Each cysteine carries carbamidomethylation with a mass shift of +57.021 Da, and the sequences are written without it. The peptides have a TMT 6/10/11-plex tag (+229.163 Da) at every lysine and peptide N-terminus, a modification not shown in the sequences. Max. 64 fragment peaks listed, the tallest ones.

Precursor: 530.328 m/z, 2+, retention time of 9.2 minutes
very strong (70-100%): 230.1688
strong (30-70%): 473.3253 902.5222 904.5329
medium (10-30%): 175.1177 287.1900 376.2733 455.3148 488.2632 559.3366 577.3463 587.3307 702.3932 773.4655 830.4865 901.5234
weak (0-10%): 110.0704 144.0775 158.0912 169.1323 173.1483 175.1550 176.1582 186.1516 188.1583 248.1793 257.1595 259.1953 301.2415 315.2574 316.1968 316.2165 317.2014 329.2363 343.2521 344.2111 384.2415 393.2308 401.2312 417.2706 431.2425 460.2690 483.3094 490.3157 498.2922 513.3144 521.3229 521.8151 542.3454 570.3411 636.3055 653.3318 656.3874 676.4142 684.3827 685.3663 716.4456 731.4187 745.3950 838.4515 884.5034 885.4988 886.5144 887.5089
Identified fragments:
376.2733: y1 +K
473.3253: y2 +P
731.4187: y6
329.2363: b1 +V
587.3307: b5
684.3827: b6 +P
455.3148: y2-H2O
513.3144: y3-NH3
570.3411: y4-NH3
301.2415: a1
559.3366: a5
656.3874: a6
521.3229: p-H2O++
521.8151: p-NH3++
230.1688: whole tag
Top candidate: VSGGGPK
Est. probability: 75%
Other contenders: none close
Neutral mass: 1058.641 Da

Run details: Proteolysis: trypsin. Which fragmentation method? HCD.